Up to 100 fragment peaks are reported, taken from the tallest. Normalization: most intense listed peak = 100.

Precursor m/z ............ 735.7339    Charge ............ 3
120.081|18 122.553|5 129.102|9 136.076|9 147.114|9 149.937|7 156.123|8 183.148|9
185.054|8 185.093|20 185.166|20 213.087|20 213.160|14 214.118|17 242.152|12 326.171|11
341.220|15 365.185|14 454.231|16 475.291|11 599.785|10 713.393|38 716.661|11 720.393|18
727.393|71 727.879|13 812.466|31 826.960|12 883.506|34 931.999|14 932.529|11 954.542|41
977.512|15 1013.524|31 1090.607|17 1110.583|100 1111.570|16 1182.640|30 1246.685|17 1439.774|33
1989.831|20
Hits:
- DPIQVNVGSLDLAAVHTVTQK, very high
Mods: none | Share of listed intensity explained: 47% | Measured neutral mass: 2204.180 Da | Order not fixed by the main ion series: D1-P2, N6-V7, G8-L10, D11-L12, H16-T17, V18-Q20
Peak assignments: 954.542 is y9, 713.393 is y6, 883.506 is y8, 1439.774 is y14, 812.466 is y7, 1182.640 is y11, 185.093 is a2, 213.087 is b2, 720.393 is y14^2, 214.118 is internal-VN, 454.231 is b4, 341.220 is internal-IQV, 931.999 is y18-NH3^2, 826.960 is y16^2, 242.152 is internal-IQ, 326.171 is b3, 475.291 is y4, 147.114 is y1, 129.102 is y1-H2O

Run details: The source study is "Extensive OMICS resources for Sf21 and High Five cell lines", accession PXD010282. The study covers Spodoptera frugiperda and Trichoplusia ni. Conditions of this sample: strain: High Five; material: cells; extract: tryptic peptides, high pH reversed-phase prefractionated; method: MaxQuant Andromeda peak list, HCD FTMS. Peptides were produced with trypsin as the protease. Note that fragments of known charge are reported as if singly charged.